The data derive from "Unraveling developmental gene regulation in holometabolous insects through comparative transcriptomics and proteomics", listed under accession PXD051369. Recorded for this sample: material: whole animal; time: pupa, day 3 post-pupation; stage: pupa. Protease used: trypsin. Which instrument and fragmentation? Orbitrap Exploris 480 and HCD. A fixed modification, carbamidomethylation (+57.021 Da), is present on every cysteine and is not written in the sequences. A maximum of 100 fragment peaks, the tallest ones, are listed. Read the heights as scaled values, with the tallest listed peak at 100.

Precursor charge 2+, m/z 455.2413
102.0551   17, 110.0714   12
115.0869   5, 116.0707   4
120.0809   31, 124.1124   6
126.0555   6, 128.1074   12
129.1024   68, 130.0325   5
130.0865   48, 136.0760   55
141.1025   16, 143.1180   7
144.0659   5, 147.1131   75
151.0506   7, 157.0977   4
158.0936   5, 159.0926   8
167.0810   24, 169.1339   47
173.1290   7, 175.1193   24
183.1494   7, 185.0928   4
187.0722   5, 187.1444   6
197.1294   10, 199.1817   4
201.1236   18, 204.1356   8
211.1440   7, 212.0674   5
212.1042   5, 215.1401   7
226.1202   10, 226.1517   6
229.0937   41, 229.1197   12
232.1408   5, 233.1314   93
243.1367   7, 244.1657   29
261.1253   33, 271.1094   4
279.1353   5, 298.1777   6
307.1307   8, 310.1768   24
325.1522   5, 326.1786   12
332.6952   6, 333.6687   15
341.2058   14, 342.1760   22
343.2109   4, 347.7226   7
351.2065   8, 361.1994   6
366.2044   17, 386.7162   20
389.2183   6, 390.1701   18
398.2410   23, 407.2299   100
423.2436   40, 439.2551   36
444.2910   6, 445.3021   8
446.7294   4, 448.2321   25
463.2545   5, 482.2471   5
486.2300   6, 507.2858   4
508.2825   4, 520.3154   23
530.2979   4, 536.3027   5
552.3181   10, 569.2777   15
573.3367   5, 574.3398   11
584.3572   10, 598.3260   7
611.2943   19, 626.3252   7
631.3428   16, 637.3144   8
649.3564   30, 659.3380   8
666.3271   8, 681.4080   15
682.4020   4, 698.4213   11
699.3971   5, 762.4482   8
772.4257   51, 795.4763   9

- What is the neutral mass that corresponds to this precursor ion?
  The neutral mass is 908.468 Da, from (m/z − 1.00728) × 2.

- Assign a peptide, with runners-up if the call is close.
  M[Oxidation]IELPYK (very strong, 99%)

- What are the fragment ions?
  * 102.0551 = E immonium
* 129.1024 = y1-H2O
* 130.0865 = y1-NH3
* 136.0760 = Y immonium
* 147.1131 = y1
* 197.1294 = b2-CH4SO
* 233.1314 = a2
* 261.1253 = b2
* 310.1768 = y2
* 389.2183 = y3-H2O
* 390.1701 = b3
* 407.2299 = y3
* 423.2436 = prec-CH4SO++
* 439.2551 = b4-CH4SO
* 446.7294 = prec-NH3++
* 520.3154 = y4
* 631.3428 = y5-H2O
* 649.3564 = y5
* 762.4482 = y6

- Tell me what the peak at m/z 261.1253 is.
  The peak at m/z 261.1253 belongs to b2, i.e. the first 2 residues (MI), charge 1+.

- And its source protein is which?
  Antichymotrypsin-1 (Q03383), residues 238 to 244 (shared; other genes: 1).

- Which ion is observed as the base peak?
  m/z 407.2299 is labelled y3, which refers to the last 3 residues (PYK), charge 1+.